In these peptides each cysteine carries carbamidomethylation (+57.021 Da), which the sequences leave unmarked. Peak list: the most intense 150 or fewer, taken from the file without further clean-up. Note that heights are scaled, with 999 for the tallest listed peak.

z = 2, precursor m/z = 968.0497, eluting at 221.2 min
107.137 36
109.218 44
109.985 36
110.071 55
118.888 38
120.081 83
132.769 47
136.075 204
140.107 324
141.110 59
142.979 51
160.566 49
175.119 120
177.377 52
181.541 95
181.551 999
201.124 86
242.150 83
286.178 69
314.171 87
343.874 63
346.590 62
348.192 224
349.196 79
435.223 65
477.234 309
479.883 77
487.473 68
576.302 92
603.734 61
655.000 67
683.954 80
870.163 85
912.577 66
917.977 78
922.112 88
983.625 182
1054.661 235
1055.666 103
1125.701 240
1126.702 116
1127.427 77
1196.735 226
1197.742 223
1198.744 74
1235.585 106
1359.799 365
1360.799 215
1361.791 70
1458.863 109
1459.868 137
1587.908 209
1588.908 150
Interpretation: YK[+56.0262]EVYAAAAEVLGLILR (confidence 90%)
PTMs: propionylation on K2 | Error: -1.5 ppm | Explained intensity: 55% | Cleavages seen: 8 of 16 | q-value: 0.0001 | Measured neutral mass: 1934.085 Da | Stretches of unproven order: Y1-K2, A9-L16
Identified fragments:
| m/z | ion |
|---|---|
| 175.119 | y1 |
| 983.625 | y9 |
| 1054.661 | y10 |
| 1125.701 | y11 |
| 1196.735 | y12 |
| 1359.799 | y13 |
| 1458.863 | y14 |
| 1587.908 | y15 |
| 348.192 | b2 |
| 477.234 | b3 |
| 576.302 | b4 |
| 286.178 | internal-K[+56.0262]E-CO |
| 314.171 | internal-K[+56.0262]E |
| 136.075 | immonium Y |
| 349.196 | b2 iso1 |
| 1055.666 | y10 iso1 |
| 1126.702 | y11 iso1 |
| 1197.742 | y12 iso1 |
| 1198.744 | y12 iso2 |
| 1360.799 | y13 iso1 |
| 1361.791 | y13 iso2 |
| 1459.868 | y14 iso1 |
| 1588.908 | y15 iso1 |

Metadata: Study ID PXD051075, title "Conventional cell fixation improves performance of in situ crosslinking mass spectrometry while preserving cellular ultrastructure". Organisms in this study: Escherichia coli and Homo sapiens. The sample: strain: A549; material: cells; treatment: 4% formaldehyde fixation; dose: 1 mM labeling reagent; time: 30 min labeling; medium: Ham's F-12K with 10% FBS. Digested with trypsin. Instrument used: Orbitrap Eclipse. Fragmentation used: HCD.